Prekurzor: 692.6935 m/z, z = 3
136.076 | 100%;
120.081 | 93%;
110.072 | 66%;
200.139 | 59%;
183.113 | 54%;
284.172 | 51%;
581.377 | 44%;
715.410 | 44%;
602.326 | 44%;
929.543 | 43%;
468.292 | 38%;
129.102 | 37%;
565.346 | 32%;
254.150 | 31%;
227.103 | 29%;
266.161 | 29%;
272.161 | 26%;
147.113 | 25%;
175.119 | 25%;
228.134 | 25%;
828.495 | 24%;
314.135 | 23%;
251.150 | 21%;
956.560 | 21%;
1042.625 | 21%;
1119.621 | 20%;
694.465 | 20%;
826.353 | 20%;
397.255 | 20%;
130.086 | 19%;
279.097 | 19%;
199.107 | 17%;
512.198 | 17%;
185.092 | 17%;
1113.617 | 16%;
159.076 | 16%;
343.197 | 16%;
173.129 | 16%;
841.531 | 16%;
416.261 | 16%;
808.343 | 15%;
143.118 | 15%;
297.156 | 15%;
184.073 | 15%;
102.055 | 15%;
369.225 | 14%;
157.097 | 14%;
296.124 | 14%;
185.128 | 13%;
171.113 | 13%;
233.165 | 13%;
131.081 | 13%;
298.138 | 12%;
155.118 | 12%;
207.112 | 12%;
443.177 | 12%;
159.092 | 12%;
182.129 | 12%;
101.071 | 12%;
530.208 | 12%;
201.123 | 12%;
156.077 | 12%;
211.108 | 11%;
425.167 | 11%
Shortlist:
1. QVSPESESIYDFIIALHK: 99%
Formula: C95H146N22O30; Monoisotopic mass: 2075.0575 Da; Matched intensity: 66%; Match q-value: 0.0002; Protein match: Dipeptidyl peptidase 3 (NCU02701, Q7SH28); Observed mass: 2075.059 Da
Fragment ions:
101.07 a1
102.06 imm. E
110.07 imm. H
120.08 imm. F
129.10 y1-H2O
130.09 y1-NH3
136.08 imm. Y
147.11 y1
157.10 int SP-CO
173.13 int SI-CO
183.11 int SI-H2O
185.09 int SP
185.13 int IA
199.11 int PE-CO
200.14 a2
201.12 int SI
211.11 b2-NH3
227.10 int PE
228.13 b2
251.15 int LH
266.16 y2-H2O
279.10 int YD
284.17 y2
296.12 int SPE-H2O
297.16 b3-H2O
298.14 b3-NH3
314.14 int SPE
397.26 y3
443.18 int PESE
468.29 y4
530.21 int PESES
581.38 y5
694.47 y6
826.35 b8-H2O
841.53 y7
956.56 y8
1119.62 y9

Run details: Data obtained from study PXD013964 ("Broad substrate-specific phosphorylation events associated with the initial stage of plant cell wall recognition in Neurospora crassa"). The sample comes from Neurospora crassa. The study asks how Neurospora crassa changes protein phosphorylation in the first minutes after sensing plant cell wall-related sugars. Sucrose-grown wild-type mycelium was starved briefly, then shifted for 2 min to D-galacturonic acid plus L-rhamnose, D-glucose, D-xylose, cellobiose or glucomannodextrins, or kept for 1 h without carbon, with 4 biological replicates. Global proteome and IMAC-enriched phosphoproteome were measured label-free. Sample conditions: strain: FGSC 2489; genotype: wild type; medium: Vogel's salts, pre-grown on 2% sucrose; treatment: glucomannodextrins; dose: 2 mM; time: 2 minute. The protein sample was treated with trypsin for digestion. Instrument = Q Exactive.